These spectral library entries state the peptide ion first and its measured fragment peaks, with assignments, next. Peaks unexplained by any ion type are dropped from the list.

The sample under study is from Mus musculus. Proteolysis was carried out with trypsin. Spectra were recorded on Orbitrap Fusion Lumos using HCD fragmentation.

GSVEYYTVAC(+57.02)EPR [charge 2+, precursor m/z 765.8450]
136.0747	61 "imm. Y"
175.1192	25 "y1"
226.1172	345 "b3-H2O"
229.1170	126 "int(VE)"
244.1282	79 "b3"
247.1062	52 "int(YT-H2O)"
255.1440	66 "y2-NH3"
265.1183	57 "int(YT)"
272.1702	424 "y2"
275.1016	49 "int(EY-H2O)"
293.1113	95 "int(EY)"
298.1375	45 "int(SVE-H2O)"
316.1483	53 "int(SVE)"
345.1743	41 "a4"
355.1591	95 "b4-H2O"
373.1700	140 "b4"
392.1797	46 "int(VEY)"
508.2390	75 "a5"
518.2211	66 "b5-H2O"
536.2307	42 "b5"
561.2410	169 "y4"
632.2786	629 "y5"
731.3466	358 "y6"
832.3932	830 "y7"
977.4492	80 "y8-H2O"
995.4558	1000 "y8"
1140.5021	53 "y9-H2O"
1141.4873	61 "y9-NH3"
1158.5182	655 "y9"
1287.5602	261 "y10"
Posterior probability: 0.99

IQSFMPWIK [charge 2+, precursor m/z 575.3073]
120.0801	91 "imm. F"
129.1014	73 "y1-H2O"
130.0853	63 "y1-NH3"
147.1118	88 "y1"
159.0906	228 "imm. W"
216.0975	49 "int(QS)"
225.1219	184 "b2-NH3"
235.1066	94 "int(SF)"
242.1487	261 "b2"
256.1432	144 "int(PW-CO)"
260.1958	136 "y2"
284.1378	380 "int(PW)"
311.1702	48 "b3-H2O"
329.1808	97 "b3"
397.2215	150 "int(PWI)"
446.2734	73 "y3"
463.1986	83 "int(SFMP)"
509.7604	190 "y8-H2O^2+"
543.3264	1000 "y4"
674.3641	112 "y5"
821.4337	109 "y6"
908.4638	875 "y7"
1019.4962	170 "y8-NH3"
1036.5228	113 "y8"
Posterior probability: 0.99